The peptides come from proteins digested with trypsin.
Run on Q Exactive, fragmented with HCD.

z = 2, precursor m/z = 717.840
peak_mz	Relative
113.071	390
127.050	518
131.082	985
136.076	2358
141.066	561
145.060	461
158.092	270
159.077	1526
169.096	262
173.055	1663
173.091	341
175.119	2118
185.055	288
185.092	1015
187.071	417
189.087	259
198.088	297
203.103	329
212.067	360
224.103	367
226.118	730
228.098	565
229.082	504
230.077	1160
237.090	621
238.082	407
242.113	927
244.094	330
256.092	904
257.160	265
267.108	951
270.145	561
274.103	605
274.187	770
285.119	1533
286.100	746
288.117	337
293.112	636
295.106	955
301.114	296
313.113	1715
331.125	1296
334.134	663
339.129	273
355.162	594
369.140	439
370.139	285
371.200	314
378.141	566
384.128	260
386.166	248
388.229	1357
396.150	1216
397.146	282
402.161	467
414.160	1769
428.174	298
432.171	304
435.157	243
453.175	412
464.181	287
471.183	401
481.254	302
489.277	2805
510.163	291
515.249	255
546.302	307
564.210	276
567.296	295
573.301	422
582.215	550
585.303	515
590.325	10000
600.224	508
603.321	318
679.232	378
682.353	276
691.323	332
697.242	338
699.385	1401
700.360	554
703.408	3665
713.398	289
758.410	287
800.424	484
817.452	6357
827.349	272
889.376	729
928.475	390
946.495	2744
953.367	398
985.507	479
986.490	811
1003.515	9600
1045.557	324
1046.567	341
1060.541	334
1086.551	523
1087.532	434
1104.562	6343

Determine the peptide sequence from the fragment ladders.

For precursor m/z 717.840 and charge 2+: neutral mass 1433.665 Da.

y series from the C-terminal end, starting value H2O + H+ (19.018):
y1 175.119: +156.101 = R
y2 274.187: +99.068 = V
y3 388.229: +114.042 = N
y4 489.277: +101.048 = T
y5 590.325: +101.048 = T
y6 703.408: +113.083 = L/I
y7 817.452: +114.044 = N
y8 946.495: +129.043 = E
y9 1003.515: +57.020 = G
y10 1104.562: +101.047 = T
Taking the last y ion from MH+ leaves 330.11 = an unassigned stretch

b ions read from the N-terminal end; the starting point is a proton (1.007):
b2 173.055: +172.048 = possibly D + G
b3 230.077: +57.022 = G
b4 331.125: +101.048 = T
b5 432.171: +101.046 = T

Partial sequence: <gap 172.048>GTTGENLTTNVR. L is written for L/I.

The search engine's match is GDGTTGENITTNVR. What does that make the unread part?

GD weighs 172.048, for the gap of 172.048.
Its calculated mass is 1433.675 Da, and the precursor gives 1433.665.

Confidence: 0.90
Peak assignments: 131.08 -> GT-CO internal; 141.07 -> GT-H2O internal; 145.06 -> a2; 158.09 -> y1-NH3; 159.08 -> GT internal; 173.06 -> b2; 175.12 -> y1; 185.09 -> TT-H2O internal; 187.07 -> GE internal; 203.10 -> TT internal; 212.07 -> b3-H2O; 230.08 -> b3; 244.09 -> EN internal; 256.09 -> DGT-H2O internal; 257.16 -> y2-NH3; 274.10 -> DGT internal; 274.19 -> y2; 288.12 -> TGE internal; 301.11 -> GEN internal; 313.11 -> b4-H2O; 331.13 -> b4; 371.20 -> y3-NH3; 388.23 -> y3; 402.16 -> TGEN internal; 414.16 -> b5-H2O; 432.17 -> b5; 471.18 -> b6-H2O; 489.28 -> y4; 573.30 -> y5-NH3; 590.33 -> y5; 600.22 -> b7-H2O; 703.41 -> y6; 800.42 -> y7-NH3; 817.45 -> y7; 827.35 -> b9-H2O; 928.48 -> y8-H2O; 946.50 -> y8; 985.51 -> y9-H2O; 986.49 -> y9-NH3; 1003.52 -> y9; 1086.55 -> y10-H2O; 1087.53 -> y10-NH3; 1104.56 -> y10